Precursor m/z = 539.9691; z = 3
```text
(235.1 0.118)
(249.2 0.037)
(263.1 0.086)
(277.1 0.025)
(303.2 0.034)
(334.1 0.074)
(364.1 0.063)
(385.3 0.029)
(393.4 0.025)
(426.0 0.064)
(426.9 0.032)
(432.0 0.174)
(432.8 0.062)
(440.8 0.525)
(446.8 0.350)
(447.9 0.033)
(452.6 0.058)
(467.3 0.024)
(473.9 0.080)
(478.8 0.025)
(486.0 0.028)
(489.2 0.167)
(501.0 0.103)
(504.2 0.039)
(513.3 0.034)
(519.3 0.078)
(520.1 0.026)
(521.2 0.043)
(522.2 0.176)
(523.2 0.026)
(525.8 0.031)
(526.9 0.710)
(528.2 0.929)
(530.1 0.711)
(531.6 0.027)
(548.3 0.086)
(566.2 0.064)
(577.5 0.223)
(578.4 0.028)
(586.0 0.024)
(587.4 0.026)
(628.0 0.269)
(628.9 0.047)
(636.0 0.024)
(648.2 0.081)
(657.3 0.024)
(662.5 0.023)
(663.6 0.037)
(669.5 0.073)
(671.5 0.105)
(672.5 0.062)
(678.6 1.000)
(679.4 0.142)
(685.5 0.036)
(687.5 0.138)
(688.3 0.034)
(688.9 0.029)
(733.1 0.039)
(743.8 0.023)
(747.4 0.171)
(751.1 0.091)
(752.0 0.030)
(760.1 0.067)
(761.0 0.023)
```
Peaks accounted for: 657.3 (y6); 526.9 (y9++ +PK[Acetyl]K); 577.5 (y10++ +T); 628.0 (y11++ +T); 678.6 (y12++ +T); 263.1 (b2 +VY); 364.1 (b3 +T); 530.1 (b9++); 751.1 (y13-H2O++); 548.3 (b5-H2O); 235.1 (a2)
Best candidate: VYTTTPK[Acetyl]KPNSALR (likely) / VYTTTPKK[Acetyl]PNSALR (long shot)
Measured neutral mass: 1616.885 Da

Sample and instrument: Proteolysis: trypsin. The mass spectrometer used was LTQ Orbitrap Elite, with CID as the fragmentation method. MS2 resolution: low (0.5 m/z tolerance).